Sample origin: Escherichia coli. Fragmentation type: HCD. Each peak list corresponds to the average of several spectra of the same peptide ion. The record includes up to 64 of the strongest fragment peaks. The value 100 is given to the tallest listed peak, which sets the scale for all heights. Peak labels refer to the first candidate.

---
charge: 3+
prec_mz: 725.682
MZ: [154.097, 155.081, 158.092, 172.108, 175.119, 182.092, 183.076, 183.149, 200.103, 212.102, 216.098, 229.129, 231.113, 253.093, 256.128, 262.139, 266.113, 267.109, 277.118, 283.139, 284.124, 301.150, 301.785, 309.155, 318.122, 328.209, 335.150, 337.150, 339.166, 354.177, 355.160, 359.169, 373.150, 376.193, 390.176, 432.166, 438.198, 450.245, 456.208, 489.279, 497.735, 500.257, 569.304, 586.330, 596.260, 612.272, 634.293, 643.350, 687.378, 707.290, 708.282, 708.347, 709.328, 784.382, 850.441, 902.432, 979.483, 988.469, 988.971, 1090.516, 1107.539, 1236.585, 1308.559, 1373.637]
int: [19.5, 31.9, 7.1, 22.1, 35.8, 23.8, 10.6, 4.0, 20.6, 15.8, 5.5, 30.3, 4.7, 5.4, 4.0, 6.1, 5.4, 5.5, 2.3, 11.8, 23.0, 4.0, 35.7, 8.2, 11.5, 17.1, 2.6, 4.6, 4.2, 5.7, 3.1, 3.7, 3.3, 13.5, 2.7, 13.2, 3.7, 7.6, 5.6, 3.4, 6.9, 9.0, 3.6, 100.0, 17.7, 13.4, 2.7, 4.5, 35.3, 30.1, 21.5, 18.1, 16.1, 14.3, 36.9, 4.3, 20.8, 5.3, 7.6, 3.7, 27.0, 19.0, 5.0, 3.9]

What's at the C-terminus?
R, arginine.

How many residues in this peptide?
19 residues.

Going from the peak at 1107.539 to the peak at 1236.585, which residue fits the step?
Between the peaks lies a gap of 129.046, matching glutamate (E), for which the residue mass is 129.043.

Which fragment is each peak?
y1-NH3 = 158.092; a2 = 172.108; y1 = 175.119; b2-H2O = 182.092; b2-NH3 = 183.076; b2 = 200.103; internal DH = 253.093; internal HE = 267.109; b3-H2O = 283.139; b3-NH3 = 284.124; b3 = 301.150; b4-H2O = 354.177; b4-NH3 = 355.160; y3-NH3 = 359.169; y3 = 376.193; b5-NH3 = 456.208; y4 = 489.279; y5-NH3 = 569.304; y5 = 586.330; b8-H2O = 784.382; y7 = 850.441; y15^2 = 902.432; y8 = 979.483; y17^2 = 988.469; y17^2 isotope = 988.971; y9-NH3 = 1090.516; y9 = 1107.539; y10 = 1236.585; b12-NH3 = 1308.559; y11 = 1373.637

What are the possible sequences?
QATATTLDHEQEYTPINSR - 99%

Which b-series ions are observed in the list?
b2 and b3.

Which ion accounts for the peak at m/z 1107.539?
The annotation at m/z 1107.539 is y9, which stands for the last 9 residues (QEYTPINSR), charge 1+.

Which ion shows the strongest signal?
m/z 586.330 corresponds to y5, i.e. the last 5 residues (PINSR), charge 1+.

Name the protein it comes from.
Inner membrane metabolite transport protein YhjE (yhjE, P37643), residues 2 to 20.